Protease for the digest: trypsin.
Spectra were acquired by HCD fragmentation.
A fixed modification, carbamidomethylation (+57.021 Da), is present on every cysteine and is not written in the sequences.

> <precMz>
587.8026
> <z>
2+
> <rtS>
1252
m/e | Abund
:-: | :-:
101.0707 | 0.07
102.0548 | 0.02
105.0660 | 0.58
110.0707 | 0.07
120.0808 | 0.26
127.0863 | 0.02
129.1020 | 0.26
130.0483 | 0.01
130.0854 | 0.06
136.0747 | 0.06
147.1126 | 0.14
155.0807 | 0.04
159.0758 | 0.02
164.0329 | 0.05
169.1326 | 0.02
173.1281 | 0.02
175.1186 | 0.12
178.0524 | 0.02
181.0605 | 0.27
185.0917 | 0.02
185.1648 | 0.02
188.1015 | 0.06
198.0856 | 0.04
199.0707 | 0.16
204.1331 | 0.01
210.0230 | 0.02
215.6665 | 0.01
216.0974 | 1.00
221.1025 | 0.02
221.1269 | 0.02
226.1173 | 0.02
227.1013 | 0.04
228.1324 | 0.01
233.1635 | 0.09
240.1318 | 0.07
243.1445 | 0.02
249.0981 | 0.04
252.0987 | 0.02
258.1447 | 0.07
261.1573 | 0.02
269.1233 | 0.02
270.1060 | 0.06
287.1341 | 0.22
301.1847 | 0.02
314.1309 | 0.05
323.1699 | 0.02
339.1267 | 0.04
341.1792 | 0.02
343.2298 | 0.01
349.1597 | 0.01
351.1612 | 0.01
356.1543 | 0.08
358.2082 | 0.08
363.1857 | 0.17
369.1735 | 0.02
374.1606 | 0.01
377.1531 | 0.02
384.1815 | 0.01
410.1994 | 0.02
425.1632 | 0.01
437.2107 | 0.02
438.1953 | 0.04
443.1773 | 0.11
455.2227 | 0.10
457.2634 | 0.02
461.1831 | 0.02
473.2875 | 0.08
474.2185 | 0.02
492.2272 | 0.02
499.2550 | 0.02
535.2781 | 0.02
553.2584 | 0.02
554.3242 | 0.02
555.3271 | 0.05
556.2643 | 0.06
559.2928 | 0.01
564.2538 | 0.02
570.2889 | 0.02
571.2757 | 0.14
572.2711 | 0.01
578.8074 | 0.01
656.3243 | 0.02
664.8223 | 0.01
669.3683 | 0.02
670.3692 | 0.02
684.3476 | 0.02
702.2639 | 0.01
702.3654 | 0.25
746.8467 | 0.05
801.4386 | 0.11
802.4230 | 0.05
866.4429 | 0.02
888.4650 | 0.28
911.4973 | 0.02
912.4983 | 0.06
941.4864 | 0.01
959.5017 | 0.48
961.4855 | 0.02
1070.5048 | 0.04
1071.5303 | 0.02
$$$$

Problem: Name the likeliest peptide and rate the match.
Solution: SQASVIPESEK 0.99

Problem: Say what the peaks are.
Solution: 147.1126 y1 +K, 363.1857 y3 +SE, 492.2272 y4 +E, 702.3654 y6 +IP, 801.4386 y7 +V, 888.4650 y8 +S, 959.5017 y9 +A, 216.0974 b2 +SQ, 287.1341 b3 +A, 129.1020 y1-H2O, 130.0854 y1-NH3, 258.1447 y2-H2O, 474.2185 y4-H2O, 571.2757 y5-H2O, 684.3476 y6-H2O, 941.4864 y9-H2O, 535.2781 y10-H2O++, 198.0856 b2-H2O, 199.0707 b2-NH3, 269.1233 b3-H2O, 270.1060 b3-NH3, 356.1543 b4-H2O, 455.2227 b5-H2O, 188.1015 a2, 159.0758 int. AS, 227.1013 int. PE, 443.1773 int. PESE, 101.0707 imm. Q, 102.0548 imm. E

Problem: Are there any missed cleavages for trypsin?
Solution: No missed sites.

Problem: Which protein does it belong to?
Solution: O(6)-methylguanine-induced apoptosis 2 (STPG1, Q5TH74), residues 39 to 49.

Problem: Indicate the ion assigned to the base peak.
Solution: For m/z 216.0974, the assignment is b2: the first 2 residues (SQ), charge 1+.

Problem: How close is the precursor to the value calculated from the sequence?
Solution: With a calculated m/z of 587.8011, the error comes to +2.5 ppm.